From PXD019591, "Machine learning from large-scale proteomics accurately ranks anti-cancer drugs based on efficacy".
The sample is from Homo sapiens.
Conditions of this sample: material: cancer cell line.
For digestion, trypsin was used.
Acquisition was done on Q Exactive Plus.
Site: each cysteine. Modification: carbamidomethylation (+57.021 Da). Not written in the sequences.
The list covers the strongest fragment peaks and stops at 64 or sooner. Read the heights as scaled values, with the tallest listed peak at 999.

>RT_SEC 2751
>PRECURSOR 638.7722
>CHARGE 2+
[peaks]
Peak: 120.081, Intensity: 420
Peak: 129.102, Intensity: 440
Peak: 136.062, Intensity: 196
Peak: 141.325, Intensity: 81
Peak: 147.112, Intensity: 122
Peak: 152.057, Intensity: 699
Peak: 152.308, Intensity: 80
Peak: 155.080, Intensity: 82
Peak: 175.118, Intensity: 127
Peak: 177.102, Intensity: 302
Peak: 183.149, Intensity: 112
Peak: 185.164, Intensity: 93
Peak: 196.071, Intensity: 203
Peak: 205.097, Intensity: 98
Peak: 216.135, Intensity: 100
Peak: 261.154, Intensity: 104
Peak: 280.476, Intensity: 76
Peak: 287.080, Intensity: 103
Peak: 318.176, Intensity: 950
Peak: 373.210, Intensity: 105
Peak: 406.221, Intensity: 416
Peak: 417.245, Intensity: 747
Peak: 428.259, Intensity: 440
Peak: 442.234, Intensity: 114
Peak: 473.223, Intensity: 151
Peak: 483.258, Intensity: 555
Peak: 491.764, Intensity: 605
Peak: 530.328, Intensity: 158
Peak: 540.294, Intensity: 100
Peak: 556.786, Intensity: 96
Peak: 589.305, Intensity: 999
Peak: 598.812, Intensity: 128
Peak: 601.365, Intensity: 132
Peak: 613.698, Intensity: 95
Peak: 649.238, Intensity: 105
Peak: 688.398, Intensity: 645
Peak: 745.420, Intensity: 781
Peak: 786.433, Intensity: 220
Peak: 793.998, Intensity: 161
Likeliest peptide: GFS[Phospho]CGSAIVGGGK (99%)
Modified residues: phosphorylation on S3
Molecular formula: C50H82N15O20PS
From protein: Keratin, type II cytoskeletal 4 (KRT4, P19013)
Species: Homo sapiens
Order taken from the database: G1-F2, S3-C4
Labelled peaks: 120.08 immonium F, 129.10 y(1)-H2O, 147.11 y(1), 177.10 a(2), 205.10 b(2), 261.15 y(3), 318.18 y(4), 373.21 y(9)²⁺, 417.25 y(5), 530.33 y(6), 601.37 y(7), 649.24 b(7)-H3PO4, 688.40 y(8), 745.42 y(9)